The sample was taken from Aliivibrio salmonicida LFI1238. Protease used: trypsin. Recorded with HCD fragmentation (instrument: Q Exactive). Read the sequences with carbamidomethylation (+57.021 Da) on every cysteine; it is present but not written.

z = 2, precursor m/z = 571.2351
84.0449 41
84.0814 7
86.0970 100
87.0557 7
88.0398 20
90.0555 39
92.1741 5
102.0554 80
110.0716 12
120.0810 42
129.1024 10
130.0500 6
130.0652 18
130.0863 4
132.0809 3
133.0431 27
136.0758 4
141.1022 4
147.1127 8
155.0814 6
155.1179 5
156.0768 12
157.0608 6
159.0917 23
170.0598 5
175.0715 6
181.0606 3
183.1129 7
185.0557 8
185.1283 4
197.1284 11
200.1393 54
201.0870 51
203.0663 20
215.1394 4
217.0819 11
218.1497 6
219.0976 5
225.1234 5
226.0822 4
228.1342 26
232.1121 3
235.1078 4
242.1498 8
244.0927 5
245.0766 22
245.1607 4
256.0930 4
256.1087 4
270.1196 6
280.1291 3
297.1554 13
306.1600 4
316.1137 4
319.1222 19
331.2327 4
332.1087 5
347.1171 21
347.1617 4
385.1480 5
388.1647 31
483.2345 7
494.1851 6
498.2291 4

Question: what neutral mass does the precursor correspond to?
1140.456 Da, from (m/z − 1.00728) × 2.

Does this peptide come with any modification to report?
No, there is none to report.

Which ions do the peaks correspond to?
y1 +A 90.0555, y2 +E 219.0976, b2 +NI 228.1342, b3 +C 388.1647, y2-H2O 201.0870, y3-H2O 316.1137, a1 87.0557, a2 200.1393, int(SD-CO) 175.0715, int(SD-H2O) 185.0557, int(SD) 203.0663, int(DE-CO) 217.0819, int(FS) 235.1078, int(DE) 245.0766, int(CW-CO) 319.1222, int(SDE) 332.1087, int(CW) 347.1171, int(CWF) 494.1851, immonium E-H2O 84.0449, immonium L/I 86.0970, immonium D 88.0398, immonium E 102.0554, immonium F 120.0810, immonium C(cam) 133.0431, immonium W 159.0917

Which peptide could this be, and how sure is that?
* NICWFSDEA 98%

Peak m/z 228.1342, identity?
Peak m/z 228.1342 -> b2: the first 2 residues (NI), charge 1+.

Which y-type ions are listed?
y1 and y2.

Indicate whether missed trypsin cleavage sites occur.
None.